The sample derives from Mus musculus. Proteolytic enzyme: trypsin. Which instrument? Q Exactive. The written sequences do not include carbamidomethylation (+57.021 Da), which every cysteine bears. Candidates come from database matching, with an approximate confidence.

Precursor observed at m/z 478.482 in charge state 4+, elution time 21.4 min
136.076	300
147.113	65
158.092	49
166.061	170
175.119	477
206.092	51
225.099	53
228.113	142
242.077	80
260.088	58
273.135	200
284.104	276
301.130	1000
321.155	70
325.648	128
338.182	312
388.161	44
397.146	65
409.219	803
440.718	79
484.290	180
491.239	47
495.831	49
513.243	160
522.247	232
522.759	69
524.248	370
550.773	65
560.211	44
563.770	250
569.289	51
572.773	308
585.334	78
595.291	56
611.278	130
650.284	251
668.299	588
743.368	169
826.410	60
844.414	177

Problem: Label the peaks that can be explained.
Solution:
mz,ion
175.119,y1 +R
338.182,y2 +Y
409.219,y3 +A
524.248,y4 +D
611.278,y5 +S
668.299,y6 +G
301.130,b2 +YH
388.161,b3 +S
560.211,b5 +GD
522.247,b9^2
572.773,b10^2 +T
158.092,y1-NH3
321.155,y2-NH3
650.284,y6-H2O
325.648,y6-H2O^2
513.243,b9-H2O^2
563.770,b10-H2O^2
273.135,a2
225.099,HS internal
242.077,SGD-H2O internal
260.088,SGD internal
397.146,HSGD internal
484.290,DVRL internal
136.076,imm(Y)

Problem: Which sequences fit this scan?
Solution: YHSGDVRLDTVGSDAYR (prob. 99%)

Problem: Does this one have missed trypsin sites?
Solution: Cleavage did not occur after R7; the total is 1.

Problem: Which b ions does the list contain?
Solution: b2, b3, b5, b9 and b10.

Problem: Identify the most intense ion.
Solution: The ion at m/z 301.130 is b2, corresponding to the first 2 residues (YH), charge 1+.